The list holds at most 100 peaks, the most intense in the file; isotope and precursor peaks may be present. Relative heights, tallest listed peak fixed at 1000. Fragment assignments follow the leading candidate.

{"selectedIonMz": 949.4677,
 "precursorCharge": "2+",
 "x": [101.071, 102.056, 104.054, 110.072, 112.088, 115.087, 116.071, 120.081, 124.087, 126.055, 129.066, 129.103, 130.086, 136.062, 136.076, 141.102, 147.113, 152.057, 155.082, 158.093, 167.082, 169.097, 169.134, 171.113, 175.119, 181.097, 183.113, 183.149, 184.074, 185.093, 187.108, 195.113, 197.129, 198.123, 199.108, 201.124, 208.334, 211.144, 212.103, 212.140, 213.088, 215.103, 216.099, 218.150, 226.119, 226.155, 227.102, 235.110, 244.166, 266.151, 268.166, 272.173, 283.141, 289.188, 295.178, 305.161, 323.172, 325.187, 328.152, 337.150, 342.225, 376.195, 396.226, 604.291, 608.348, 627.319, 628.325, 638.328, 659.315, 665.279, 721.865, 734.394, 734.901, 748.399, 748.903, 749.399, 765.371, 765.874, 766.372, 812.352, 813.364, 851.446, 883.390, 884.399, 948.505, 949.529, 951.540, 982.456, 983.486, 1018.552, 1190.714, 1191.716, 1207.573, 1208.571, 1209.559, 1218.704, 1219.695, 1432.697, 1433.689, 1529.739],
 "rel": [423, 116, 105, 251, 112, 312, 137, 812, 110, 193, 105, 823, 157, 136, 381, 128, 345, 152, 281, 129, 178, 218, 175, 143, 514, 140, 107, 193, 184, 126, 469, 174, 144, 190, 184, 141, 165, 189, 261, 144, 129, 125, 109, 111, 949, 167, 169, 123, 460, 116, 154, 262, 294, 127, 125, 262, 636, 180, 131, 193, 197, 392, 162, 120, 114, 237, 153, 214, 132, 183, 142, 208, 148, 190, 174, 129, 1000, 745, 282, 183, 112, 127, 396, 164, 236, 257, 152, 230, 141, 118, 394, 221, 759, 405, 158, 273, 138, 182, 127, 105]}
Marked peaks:
mz,ion
101.071,immonium Q
112.088,immonium R-NH3
120.081,immonium F
158.093,y1-NH3
171.113,a2
175.119,y1
181.097,b2-H2O
199.108,b2
268.166,int(PGL)
323.172,int(PPQ)
325.187,int(PQV)
376.195,y3
396.226,int(PQVA)
604.291,y11²⁺
659.315,y12-H2O²⁺
665.279,y6
765.371,y14²⁺
765.874,y14²⁺ 13C
766.372,y14²⁺ 13C2
812.352,y7
883.390,y8
884.399,y8 13C
982.456,y9
1207.573,y11
1208.571,y11 13C
1432.697,y13
1433.689,y13 13C
1529.739,y14
Match: TPGLPPQPQVAFSSDNSR 99%
Modified residues: none; Calculated mass: 1896.9330 Da; Precursor error: -6.4 ppm; Share of listed intensity explained: 38%; Bonds covered: 10 of 17; Taxon: Neurospora crassa; Precursor neutral mass: 1896.921 Da; Peptide ends: one end was not made by the enzyme; Order not fixed by the main ion series: T1-P2, G3-L4, P6-Q7, P8-Q9, S13-D15, N16-S17

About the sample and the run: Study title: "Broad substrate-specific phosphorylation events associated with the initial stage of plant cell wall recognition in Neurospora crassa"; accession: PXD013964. The analysed material came from Neurospora crassa. The sample: strain: FGSC 2489; genotype: wild type; medium: Vogel's salts, pre-grown on 2% sucrose; treatment: D-xylose; dose: 2 mM; time: 2 minute; extract: IMAC phosphopeptide enrichment. The protease used was trypsin. The mass spectrometer was Q Exactive.